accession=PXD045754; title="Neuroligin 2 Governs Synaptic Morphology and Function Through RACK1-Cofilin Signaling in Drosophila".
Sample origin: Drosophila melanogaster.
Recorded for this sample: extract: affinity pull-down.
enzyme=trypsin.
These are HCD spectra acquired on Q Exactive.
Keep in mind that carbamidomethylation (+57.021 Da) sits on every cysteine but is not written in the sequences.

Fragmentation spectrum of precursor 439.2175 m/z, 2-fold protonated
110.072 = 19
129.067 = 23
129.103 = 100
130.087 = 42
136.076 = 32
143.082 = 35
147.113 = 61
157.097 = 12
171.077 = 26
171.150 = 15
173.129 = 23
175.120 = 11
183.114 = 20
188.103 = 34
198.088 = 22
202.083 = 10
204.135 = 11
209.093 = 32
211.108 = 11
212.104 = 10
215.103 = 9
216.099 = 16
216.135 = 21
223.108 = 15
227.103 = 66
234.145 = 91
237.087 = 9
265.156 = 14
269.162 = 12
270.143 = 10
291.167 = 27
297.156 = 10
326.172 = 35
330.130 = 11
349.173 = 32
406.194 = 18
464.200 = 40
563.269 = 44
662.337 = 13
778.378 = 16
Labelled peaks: 129.10 y1-H2O, 130.09 y1-NH3, 147.11 y1, 188.10 a2, 198.09 b2-H2O, 215.10 VD internal, 216.10 b2, 216.14 y2-H2O, 234.15 y2, 297.16 b3-H2O, 330.13 VDD internal, 349.17 y3, 464.20 y4, 563.27 y5, 662.34 y6
Top candidate: NTVVDDSK
ID confidence: 99%
Also possible: none in contention
Molecular formula: C35H60N10O16
Calculated mass: 876.4189 Da
Mass error: +1.8 ppm
Bond coverage: 6 of 7
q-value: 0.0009
From protein: Isoform VI' of 14-3-3 protein zeta (14-3-3zeta, P29310-2)
Precursor neutral mass: 876.420 Da
Residues the ladder does not order: N1-T2